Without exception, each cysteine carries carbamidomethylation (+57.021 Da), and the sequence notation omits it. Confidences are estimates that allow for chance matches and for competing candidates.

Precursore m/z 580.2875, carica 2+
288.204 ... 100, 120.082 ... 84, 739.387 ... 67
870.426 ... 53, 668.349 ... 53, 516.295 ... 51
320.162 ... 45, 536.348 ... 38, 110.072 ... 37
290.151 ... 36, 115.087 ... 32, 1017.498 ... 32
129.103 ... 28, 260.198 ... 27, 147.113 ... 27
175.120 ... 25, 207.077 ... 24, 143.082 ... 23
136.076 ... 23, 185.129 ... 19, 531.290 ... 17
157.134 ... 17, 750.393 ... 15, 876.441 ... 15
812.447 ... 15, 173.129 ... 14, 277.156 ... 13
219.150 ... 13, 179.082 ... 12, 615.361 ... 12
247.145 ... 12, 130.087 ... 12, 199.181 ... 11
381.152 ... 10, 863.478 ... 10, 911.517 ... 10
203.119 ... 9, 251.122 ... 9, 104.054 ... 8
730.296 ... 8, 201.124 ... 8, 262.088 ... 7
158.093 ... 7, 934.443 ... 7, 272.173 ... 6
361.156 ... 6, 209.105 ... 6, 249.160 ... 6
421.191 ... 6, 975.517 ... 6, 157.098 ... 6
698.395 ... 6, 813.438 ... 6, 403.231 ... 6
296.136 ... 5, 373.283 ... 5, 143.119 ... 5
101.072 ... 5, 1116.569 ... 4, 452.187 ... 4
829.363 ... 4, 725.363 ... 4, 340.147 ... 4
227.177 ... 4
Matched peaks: 175.12 -> y(1) +R, 288.20 -> y(2) +L, 403.23 -> y(3) +D, 531.29 -> y(4) +Q, 668.35 -> y(5) +H, 739.39 -> y(6) +A, 870.43 -> y(7) +M, 1017.50 -> y(8) +F, 143.08 -> b(1) +(+43.01)-V, 290.15 -> b(2) +F, 421.19 -> b(3) +M, 158.09 -> y(1)-NH3, 115.09 -> a(1), 209.11 -> int(AH), 340.15 -> int(MAH), 381.15 -> int(HQD), 452.19 -> int(AHQD), 101.07 -> Imm-Q, 104.05 -> Imm-M, 110.07 -> Imm-H, 120.08 -> Imm-F
Best match: (+43.01)-VFMAHQDLR 0.85; alternatively another sequence or form 0.15
Formula: C50H78N16O14S | Bond coverage: 8 of 8 | Taxon: Homo sapiens | Residues whose order the peaks leave open: none

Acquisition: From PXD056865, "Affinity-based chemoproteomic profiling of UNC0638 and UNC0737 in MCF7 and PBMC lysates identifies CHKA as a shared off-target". The sample is from Homo sapiens. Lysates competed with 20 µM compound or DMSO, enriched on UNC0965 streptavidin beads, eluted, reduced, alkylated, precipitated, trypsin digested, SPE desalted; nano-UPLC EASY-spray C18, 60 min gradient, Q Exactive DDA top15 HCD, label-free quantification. Experimental condition: strain: MCF7; material: whole cell lysate; extract: affinity pull-down on immobilised UNC0965 (biotinylated UNC0638). Protein cleavage by trypsin. The peptides were measured on Q Exactive. The peak lists were processed by MaxQuant, which moves fragments of known charge to their 1+ m/z.